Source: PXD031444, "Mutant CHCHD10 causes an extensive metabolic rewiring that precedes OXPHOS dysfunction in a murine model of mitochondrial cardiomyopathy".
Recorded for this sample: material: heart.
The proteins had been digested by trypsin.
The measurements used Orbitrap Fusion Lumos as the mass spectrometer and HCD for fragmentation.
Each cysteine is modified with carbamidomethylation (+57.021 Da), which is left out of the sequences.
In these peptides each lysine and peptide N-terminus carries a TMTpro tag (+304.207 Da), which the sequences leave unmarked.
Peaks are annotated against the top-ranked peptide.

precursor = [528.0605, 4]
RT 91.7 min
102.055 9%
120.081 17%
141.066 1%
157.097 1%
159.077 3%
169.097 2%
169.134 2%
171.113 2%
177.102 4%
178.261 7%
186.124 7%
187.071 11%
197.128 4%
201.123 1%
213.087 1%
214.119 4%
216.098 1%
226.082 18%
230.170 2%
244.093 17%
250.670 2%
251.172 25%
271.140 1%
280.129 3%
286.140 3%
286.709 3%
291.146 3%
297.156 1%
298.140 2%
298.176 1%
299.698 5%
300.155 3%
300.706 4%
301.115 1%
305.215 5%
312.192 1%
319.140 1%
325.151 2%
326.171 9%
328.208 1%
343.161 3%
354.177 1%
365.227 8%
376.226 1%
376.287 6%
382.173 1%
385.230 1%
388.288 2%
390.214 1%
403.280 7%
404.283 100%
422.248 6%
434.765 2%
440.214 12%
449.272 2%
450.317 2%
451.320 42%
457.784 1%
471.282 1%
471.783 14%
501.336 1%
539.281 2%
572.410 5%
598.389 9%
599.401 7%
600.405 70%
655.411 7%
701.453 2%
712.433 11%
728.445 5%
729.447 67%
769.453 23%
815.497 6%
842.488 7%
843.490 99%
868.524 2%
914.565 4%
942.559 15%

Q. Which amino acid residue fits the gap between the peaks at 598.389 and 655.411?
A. Gap 57.022: glycine (G), residue mass 57.021.

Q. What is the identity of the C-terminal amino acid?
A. Lysine, written K.

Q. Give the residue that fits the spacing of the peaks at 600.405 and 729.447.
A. Difference 129.042, in line with glutamate (E) (residue mass 129.043).

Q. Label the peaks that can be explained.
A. 451.32 [y1]; 598.39 [y2]; 299.70 [y2(2+)]; 655.41 [y3]; 328.21 [y3(2+)]; 712.43 [y4]; 769.45 [y5]; 385.23 [y5(2+)]; 868.52 [y6]; 434.77 [y6(2+)]; 404.28 [b1]; 501.34 [b2]; 600.41 [b3]; 729.45 [b4]; 843.49 [b5]; 942.56 [b6]; 376.29 [a1]; 572.41 [a3]; 701.45 [a4]; 815.50 [a5]; 914.57 [a6]; 157.10 [internal VG]; 159.08 [internal GE-CO]; 169.13 [internal PV-CO]; 171.11 [internal LG]; 186.12 [internal NV-CO]; 187.07 [internal GE]; 197.13 [internal PV]; 214.12 [internal NV]; 216.10 [internal EN-CO]; 226.08 [internal EN-H2O]; 244.09 [internal EN]; 271.14 [internal VGGG]; 286.14 [internal GEV]; 300.16 [internal LGE]; 319.14 [internal GGGF]; 325.15 [internal VEN-H2O]; 326.17 [internal PVE]; 343.16 [internal VEN]; 440.21 [internal PVEN]; 539.28 [internal PVENV]; 102.06 [immonium E]; 120.08 [immonium F]; 305.22 [cleaved tag]

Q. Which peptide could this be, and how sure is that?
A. VPVENVLGEVGGGFK
Confidence: very high